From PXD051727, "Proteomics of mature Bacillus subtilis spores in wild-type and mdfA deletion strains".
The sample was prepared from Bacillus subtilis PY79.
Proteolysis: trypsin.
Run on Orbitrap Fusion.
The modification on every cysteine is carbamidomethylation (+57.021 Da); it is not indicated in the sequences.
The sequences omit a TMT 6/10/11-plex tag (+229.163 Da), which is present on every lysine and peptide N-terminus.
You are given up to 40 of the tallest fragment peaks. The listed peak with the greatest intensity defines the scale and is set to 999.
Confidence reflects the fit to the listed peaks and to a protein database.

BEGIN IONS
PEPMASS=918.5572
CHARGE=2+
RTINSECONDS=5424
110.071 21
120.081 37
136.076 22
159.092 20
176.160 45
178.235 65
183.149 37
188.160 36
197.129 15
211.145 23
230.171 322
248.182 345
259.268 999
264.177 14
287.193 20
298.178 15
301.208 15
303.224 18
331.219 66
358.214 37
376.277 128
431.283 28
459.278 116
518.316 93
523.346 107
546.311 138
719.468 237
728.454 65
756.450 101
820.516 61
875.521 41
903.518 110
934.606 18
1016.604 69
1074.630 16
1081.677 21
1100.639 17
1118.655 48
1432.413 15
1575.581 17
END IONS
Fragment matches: y1 +K at 376.28, y2 +F at 523.35, y4 +PV at 719.47, y5 +T at 820.52, b1 +T at 331.22, b2 +Q at 459.28, b3 +S at 546.31, b5 +PI at 756.45, b6 +F at 903.52, b7 +L at 1016.60, a1 at 303.22, a2 at 431.28, a3 at 518.32, a5 at 728.45, a6 at 875.52, int(SPI) at 298.18, int(PIF) at 358.21, imm F at 120.08, whole tag at 230.17
Match: TQSPIFLTPVFK
Match confidence: 0.99
Runners-up: none found
PTMs: only the fixed ones | Chemical formula: C83[13C]8H144N16[15N]2O21 | Calculated monoisotopic mass: 1835.0963 Da | Error: +2.0 ppm | Explained intensity: 49% | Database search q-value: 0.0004 | Protein match: Putative mannose-6-phosphate isomerase YvyI (yvyI, P39841) | Position in protein: 2-13 | Taxon: Bacillus subtilis | Observed mass: 1835.100 Da